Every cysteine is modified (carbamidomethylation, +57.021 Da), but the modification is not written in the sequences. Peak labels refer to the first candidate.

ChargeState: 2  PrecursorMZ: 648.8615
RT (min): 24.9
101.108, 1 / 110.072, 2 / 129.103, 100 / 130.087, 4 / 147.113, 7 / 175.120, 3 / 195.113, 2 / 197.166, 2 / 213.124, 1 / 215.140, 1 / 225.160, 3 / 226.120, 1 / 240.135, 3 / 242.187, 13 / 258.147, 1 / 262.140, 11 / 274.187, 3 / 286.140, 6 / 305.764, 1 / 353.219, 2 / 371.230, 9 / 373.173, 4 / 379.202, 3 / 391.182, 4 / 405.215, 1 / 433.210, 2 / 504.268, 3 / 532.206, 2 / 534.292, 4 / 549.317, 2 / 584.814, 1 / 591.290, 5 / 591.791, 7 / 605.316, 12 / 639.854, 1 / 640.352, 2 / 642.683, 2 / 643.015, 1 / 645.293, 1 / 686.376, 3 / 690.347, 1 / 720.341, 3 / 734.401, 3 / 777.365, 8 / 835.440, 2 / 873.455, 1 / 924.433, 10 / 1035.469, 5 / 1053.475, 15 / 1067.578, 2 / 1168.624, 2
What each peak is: 175.120 y1 +R | 549.317 y5 | 686.376 y6 +H | 1067.578 y10 | 534.292 y10++ | 1168.624 y11 +T | 584.814 y11++ | 213.124 b2-NH3 | 101.108 a1 | 639.854 precursor-H2O++ | 640.352 precursor-NH3++ | 110.072 imm H
Top hit: KTGPNLHGLFGR
Match probability: 90%
Formula: C58H93N19O15
Theoretical neutral mass: 1295.7099 Da
Intensity explained: 8%
Bonds covered: 5 of 11
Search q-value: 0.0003
Neutral mass: 1295.708 Da

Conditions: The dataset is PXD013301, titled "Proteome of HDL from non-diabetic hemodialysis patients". The sample was prepared from Homo sapiens. Recorded for this sample: material: HDL from plasma; clinical group: healthy control (potential kidney donor). Digestion was done with trypsin. The instrument used was Q Exactive.